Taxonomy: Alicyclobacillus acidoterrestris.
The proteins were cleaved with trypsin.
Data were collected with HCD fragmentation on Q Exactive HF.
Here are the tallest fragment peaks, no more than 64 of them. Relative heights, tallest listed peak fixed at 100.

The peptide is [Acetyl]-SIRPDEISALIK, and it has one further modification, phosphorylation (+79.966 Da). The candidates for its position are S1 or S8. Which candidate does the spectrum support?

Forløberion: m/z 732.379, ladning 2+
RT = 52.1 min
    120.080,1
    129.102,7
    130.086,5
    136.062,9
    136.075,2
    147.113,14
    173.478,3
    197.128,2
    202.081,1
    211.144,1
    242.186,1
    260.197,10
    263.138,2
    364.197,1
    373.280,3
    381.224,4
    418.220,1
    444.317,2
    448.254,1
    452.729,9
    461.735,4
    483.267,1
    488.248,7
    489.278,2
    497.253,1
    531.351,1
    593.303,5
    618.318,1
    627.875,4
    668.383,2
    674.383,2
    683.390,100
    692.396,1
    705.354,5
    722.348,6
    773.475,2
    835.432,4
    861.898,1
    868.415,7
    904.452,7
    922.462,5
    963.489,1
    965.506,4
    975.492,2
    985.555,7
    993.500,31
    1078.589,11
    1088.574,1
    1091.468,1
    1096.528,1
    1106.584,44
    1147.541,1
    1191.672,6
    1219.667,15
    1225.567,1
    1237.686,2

The ions y11²⁺ at 627.875, y7 at 773.475 and y9 at 985.555 fit S1 and not S8. The site is S1: [Acetyl]-S[Phospho]IRPDEISALIK.

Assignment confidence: 0.99
Ions assigned:
147.113	y1
260.197	y2
373.280	y3
444.317	y4
531.351	y5
773.475	y7
985.555	y9
627.875	y11²⁺
1091.468	b9
129.102	y1-H2O
130.086	y1-NH3
242.186	y2-H2O
381.224	b3-H3PO4
593.303	b5-H3PO4
722.348	b6-H3PO4
835.432	b7-H3PO4
418.220	b7-H3PO4²⁺
922.462	b8-H3PO4
461.735	b8-H3PO4²⁺
993.500	b9-H3PO4
497.253	b9-H3PO4²⁺
1106.584	b10-H3PO4
1219.667	b11-H3PO4
683.390	p-H3PO4²⁺